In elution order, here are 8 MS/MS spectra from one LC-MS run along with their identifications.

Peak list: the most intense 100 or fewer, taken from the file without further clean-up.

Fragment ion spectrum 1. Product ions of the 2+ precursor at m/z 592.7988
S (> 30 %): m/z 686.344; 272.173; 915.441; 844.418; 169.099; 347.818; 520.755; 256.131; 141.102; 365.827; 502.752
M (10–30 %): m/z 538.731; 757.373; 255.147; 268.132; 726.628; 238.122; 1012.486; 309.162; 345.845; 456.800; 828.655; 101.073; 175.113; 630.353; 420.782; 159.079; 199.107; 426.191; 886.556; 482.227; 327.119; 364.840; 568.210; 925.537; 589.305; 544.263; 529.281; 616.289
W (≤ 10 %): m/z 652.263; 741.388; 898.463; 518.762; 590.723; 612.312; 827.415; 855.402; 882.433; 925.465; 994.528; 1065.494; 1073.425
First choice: ATPASAPTSEPR (almost certain, 99%)
Formula: C49H81N15O19
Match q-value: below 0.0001
Organism: Corynebacterium glutamicum
What each peak is:
- 686.344: y_6
- 272.173: y_2
- 915.441: y_9
- 844.418: y_8
- 757.373: y_7
- 255.147: y_2-NH3
- 1012.486: y_10
- 589.305: y_5

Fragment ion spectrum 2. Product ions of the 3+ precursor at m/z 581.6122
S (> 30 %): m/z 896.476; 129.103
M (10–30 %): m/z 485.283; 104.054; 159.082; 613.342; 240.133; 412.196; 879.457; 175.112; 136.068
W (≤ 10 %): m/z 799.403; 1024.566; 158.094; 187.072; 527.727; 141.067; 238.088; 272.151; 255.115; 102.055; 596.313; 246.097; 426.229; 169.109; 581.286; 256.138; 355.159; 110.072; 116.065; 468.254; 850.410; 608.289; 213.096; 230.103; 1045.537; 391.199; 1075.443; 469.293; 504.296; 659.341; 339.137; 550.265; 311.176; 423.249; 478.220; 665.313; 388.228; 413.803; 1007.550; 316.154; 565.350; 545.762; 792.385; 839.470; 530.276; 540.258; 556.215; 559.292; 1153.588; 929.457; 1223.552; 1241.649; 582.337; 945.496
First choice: DAMNASEKPWQPVNR (highly likely, 90%)
Formula: C74H115N23O24S
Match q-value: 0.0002
Organism: Corynebacterium glutamicum
What each peak is:
- 896.476: y_7
- 485.283: y_4
- 104.054: imm M
- 613.342: y_5
- 412.196: PWQ internal
- 879.457: y_7-NH3
- 1024.566: y_8
- 158.094: y_1-NH3
- 187.072: b_2
- 102.055: imm E
- 596.313: y_5-NH3
- 468.254: y_4-NH3
- 388.228: y_3
- 1007.550: y_8-NH3

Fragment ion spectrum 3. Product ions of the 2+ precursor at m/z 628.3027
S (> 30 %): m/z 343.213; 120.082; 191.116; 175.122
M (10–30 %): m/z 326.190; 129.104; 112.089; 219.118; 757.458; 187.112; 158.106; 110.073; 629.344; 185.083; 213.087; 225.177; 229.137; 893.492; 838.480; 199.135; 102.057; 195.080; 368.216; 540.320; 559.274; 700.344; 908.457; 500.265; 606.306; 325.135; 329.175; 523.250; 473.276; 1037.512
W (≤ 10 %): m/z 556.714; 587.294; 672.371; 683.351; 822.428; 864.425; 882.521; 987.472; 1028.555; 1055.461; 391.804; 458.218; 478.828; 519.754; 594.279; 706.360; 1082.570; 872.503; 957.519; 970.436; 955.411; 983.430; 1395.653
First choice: FAETTFTDPAR (almost certain, 99%)
Formula: C56H82N14O19
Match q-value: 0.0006
Organism: Corynebacterium glutamicum
What each peak is:
- 343.213: y_3
- 120.082: imm F
- 175.122: y_1
- 112.089: imm R-NH3
- 219.118: b_2
- 102.057: imm E
- 908.457: y_8
- 706.360: y_6

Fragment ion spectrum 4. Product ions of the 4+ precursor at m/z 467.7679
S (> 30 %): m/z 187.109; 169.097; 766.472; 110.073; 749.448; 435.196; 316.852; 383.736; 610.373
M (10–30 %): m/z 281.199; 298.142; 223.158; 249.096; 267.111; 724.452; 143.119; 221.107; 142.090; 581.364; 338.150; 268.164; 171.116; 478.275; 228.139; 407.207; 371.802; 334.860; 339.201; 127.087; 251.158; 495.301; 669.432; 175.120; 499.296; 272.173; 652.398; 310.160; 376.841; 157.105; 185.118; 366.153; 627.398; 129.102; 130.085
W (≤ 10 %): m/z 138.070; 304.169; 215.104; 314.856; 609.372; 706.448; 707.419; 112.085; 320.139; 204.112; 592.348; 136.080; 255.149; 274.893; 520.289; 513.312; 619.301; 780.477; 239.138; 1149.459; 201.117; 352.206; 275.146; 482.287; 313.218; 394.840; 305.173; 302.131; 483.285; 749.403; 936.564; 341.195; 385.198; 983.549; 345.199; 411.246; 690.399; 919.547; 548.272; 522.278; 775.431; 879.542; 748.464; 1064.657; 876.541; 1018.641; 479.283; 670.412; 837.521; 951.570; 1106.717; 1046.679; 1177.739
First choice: DVPAEHIAVGIPAVARPR (highly likely, 90%)
Formula: C83H138N26O23
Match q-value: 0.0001
Organism: Corynebacterium glutamicum
What each peak is:
- 187.109: a_2
- 766.472: y_7
- 110.073: imm H
- 749.448: y_7-NH3
- 435.196: PAEH internal
- 383.736: y_7²⁺
- 610.373: y_12²⁺
- 298.142: PAE internal
- 268.164: VPA internal
- 339.201: GIPA internal
- 495.301: PAVAR internal
- 175.120: y_1
- 272.173: y_2
- 652.398: y_6-NH3
- 215.104: b_2
- 255.149: y_2-NH3
- 482.287: y_4-NH3
- 936.564: y_9
- 411.246: y_3-NH3
- 919.547: y_9-NH3
- 879.542: y_8
- 670.412: y_13-NH3²⁺

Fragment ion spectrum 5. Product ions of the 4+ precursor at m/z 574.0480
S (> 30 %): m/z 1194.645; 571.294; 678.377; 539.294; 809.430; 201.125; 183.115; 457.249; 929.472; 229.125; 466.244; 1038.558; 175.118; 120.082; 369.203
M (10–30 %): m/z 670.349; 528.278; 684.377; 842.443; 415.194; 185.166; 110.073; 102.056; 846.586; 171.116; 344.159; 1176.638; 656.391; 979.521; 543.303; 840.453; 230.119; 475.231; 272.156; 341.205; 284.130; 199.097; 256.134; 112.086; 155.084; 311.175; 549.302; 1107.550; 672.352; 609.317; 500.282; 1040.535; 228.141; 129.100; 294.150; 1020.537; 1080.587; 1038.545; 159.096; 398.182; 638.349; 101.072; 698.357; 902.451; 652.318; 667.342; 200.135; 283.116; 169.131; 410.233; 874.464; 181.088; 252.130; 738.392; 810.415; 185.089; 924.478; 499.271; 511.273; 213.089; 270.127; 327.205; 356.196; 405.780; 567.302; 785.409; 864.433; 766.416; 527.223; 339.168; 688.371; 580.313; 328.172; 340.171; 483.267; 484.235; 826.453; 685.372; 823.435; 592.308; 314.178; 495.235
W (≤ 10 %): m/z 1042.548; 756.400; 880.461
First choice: RATQNLVEVEDPTGLMGGIHR (highly likely, 90%)
Formula: C96H161N31O32S
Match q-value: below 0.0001
Organism: Corynebacterium glutamicum
What each peak is:
- 571.294: b_5
- 539.294: y_5
- 457.249: b_4
- 229.125: b_4²⁺
- 175.118: y_1
- 670.349: y_6
- 684.377: b_6
- 110.073: imm H
- 102.056: imm E
- 840.453: y_8
- 112.086: imm R-NH3
- 228.141: b_2
- 1020.537: y_10-H2O
- 1038.545: y_10
- 101.072: imm Q
- 667.342: b_6-NH3
- 924.478: y_9-NH3
- 511.273: y_10-NH3²⁺
- 766.416: b_7-NH3
- 823.435: y_8-NH3

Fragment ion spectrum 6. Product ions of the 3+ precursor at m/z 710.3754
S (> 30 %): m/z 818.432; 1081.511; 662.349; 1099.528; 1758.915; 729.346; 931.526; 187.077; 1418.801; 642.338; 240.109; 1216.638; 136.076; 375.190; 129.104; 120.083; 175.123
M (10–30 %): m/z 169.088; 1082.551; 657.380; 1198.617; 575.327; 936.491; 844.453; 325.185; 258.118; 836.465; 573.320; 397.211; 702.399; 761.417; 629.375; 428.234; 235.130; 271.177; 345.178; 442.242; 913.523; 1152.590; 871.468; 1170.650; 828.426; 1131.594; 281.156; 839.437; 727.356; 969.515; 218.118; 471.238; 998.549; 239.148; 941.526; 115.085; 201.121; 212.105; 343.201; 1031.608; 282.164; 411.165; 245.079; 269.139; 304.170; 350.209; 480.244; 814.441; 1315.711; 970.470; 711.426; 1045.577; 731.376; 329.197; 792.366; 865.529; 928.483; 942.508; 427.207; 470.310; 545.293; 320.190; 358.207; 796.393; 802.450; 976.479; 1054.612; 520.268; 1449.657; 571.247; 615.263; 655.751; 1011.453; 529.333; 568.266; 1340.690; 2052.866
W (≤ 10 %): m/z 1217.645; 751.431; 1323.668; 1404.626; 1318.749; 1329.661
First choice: EGAISAERVGEVLGVSAESLR (highly likely, 90%)
Formula: C89H153N27O33
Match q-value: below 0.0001
Organism: Corynebacterium glutamicum
What each peak is:
- 818.432: y_8
- 1081.511: b_11-H2O
- 662.349: y_6
- 1099.528: b_11
- 1758.915: y_17
- 931.526: y_9
- 1216.638: y_12
- 1198.617: b_12
- 836.465: y_16²⁺
- 761.417: y_7
- 271.177: y_2-NH3
- 442.242: ERVG internal
- 913.523: y_9-H2O
- 871.468: y_17-NH3²⁺
- 1315.711: y_13
- 358.207: y_3-NH3
- 796.393: b_8-H2O
- 1217.645: y_12 M+1

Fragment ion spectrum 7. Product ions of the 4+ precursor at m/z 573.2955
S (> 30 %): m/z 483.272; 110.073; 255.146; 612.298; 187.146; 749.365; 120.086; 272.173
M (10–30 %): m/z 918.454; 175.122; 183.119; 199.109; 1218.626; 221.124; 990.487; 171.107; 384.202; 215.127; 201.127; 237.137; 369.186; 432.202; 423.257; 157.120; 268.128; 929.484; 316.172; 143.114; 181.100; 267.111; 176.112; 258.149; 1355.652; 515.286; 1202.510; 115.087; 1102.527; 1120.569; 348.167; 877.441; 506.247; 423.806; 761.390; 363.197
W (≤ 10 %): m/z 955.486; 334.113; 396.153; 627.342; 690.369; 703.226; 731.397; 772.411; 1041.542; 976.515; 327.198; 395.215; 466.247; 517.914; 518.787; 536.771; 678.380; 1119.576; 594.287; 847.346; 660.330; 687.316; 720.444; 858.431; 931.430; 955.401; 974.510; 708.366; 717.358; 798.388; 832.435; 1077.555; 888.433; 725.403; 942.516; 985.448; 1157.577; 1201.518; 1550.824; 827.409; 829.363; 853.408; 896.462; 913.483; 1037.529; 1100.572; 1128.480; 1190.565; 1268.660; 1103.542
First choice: LDPTLTFFHVELQHEPNPR (highly likely, 90%)
Formula: C105H156N28O30
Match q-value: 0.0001
Organism: Corynebacterium glutamicum
What each peak is:
- 483.272: y_4
- 110.073: imm H
- 255.146: y_2-NH3
- 612.298: y_5
- 749.365: y_6
- 272.173: y_2
- 175.122: y_1
- 1218.626: y_10
- 384.202: FHV internal
- 201.127: a_2
- 369.186: y_3-NH3
- 432.202: FFH internal
- 1102.527: y_9-NH3
- 877.441: y_7
- 466.247: y_4-NH3
- 536.771: b_9²⁺
- 1119.576: y_9
- 974.510: y_16-NH3²⁺

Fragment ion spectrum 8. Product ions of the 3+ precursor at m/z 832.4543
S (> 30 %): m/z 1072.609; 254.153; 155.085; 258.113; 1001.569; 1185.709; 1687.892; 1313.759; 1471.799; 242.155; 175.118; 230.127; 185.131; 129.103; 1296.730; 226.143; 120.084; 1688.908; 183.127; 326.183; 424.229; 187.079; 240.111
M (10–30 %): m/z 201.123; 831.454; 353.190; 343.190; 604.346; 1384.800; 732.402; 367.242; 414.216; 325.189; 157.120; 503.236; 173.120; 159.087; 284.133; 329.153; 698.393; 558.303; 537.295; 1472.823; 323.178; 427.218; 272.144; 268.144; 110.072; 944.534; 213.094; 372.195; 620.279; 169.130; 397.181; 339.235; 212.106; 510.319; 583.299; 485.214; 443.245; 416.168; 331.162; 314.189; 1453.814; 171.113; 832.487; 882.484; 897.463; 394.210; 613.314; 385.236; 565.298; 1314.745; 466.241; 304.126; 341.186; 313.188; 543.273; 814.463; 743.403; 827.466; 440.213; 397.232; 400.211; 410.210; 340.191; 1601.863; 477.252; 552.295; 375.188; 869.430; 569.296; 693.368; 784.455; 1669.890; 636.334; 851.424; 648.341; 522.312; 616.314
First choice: EGALAPGVISESAQLAGLVQTKAER (almost certain, 99%)
Formula: C107H183N31O37
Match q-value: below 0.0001
Organism: Corynebacterium glutamicum
What each peak is:
- 1072.609: y_10
- 258.113: b_3
- 1001.569: y_9
- 1185.709: y_11
- 1687.892: y_16
- 1313.759: y_12
- 1471.799: y_14
- 175.118: y_1
- 1296.730: y_12-NH3
- 1688.908: y_16 M+1
- 604.346: y_5
- 1384.800: y_13
- 732.402: y_6
- 325.189: APGV internal
- 944.534: y_8
- 1453.814: y_14-H2O
- 313.188: AQL internal
- 1669.890: y_16-H2O

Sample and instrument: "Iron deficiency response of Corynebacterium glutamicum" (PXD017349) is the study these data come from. Source species: Corynebacterium glutamicum ATCC 13032. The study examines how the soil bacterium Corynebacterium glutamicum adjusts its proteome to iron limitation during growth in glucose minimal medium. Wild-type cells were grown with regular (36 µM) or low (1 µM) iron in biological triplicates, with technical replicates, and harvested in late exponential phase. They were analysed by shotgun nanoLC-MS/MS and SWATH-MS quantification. Sample details: strain: ATCC 13032; genotype: wild type; material: cells; medium: glucose minimal medium; time: late exponential phase; treatment: regular iron; dose: 36 µM iron. Digest: trypsin. Spectrometer: TripleTOF 6600.